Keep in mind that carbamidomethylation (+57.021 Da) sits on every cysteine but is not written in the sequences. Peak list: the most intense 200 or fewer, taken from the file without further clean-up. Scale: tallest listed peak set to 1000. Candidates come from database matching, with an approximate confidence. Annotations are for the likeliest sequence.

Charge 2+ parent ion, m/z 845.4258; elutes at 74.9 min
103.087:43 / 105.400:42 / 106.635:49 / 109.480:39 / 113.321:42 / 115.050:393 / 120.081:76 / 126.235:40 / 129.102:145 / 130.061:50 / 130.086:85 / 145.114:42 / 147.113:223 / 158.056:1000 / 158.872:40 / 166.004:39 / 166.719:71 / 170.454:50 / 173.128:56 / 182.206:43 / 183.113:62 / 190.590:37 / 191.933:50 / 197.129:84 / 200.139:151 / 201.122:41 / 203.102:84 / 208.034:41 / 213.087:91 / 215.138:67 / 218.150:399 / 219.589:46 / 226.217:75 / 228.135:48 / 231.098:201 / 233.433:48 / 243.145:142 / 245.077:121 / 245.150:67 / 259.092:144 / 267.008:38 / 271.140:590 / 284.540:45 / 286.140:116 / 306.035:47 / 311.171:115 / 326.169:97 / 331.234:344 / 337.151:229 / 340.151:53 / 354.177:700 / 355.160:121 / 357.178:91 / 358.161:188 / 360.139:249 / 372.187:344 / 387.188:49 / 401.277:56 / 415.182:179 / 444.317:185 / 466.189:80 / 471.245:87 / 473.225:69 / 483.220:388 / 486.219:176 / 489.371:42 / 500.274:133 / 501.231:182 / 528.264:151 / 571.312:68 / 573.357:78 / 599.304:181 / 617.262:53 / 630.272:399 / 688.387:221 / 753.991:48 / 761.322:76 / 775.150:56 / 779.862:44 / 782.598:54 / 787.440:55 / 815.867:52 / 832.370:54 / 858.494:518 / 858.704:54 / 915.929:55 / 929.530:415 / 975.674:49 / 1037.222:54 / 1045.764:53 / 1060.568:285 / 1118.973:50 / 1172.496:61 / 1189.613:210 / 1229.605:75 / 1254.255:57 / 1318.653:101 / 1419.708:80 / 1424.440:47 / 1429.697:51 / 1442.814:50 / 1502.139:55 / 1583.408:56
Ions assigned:
y1-H2O+: 129.102
a1+: 130.061
y1-NH3+: 130.086
y1+: 147.113
b1+: 158.056
internal LT-H2O: 197.129
y2-H2O+: 200.139
y2-NH3+: 201.122
internal TE-CO: 203.102
internal TE-H2O: 213.087
internal LT: 215.138
y2+: 218.150
internal TE: 231.098
a2+: 243.145
internal DE: 245.077
internal EE: 259.092
b2+: 271.140
internal GLD: 286.140
y3+: 331.234
internal LDE-H2O: 340.151
b3-H2O+: 354.177
b3-NH3+: 355.160
internal AGLD: 357.178
internal LDE: 358.161
internal TEE: 360.139
b3+: 372.187
internal GLDE: 415.182
y4+: 444.317
internal LDEI: 471.245
internal LTEE: 473.225
b4-H2O+: 483.220
b4+: 501.231
y5+: 573.357
b5+: 630.272
y6+: 688.387
y8+: 858.494
y9+: 929.530
y10+: 1060.568
y11+: 1189.613
y12+: 1318.653
y13+: 1419.708
Possible identities:
#1 [Carbamyl]-NLTEEMAGLDEIIAK (almost certain)
Elemental formula: C71H120N18O27S; Theoretical neutral mass: 1688.8291 Da; Cleavages seen: 13 of 14; Stretches of unproven order: G8-L9

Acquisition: Origin (species): Homo sapiens. Conditions of this sample: clinical group: histologically normal; time: adult; material: heart; extract: basic reversed-phase peptide fractionation; method: basic reversed-phase fractionation, LTQ Orbitrap Velos; fraction: 04. Proteolytic enzyme: trypsin. Fragmentation type: HCD.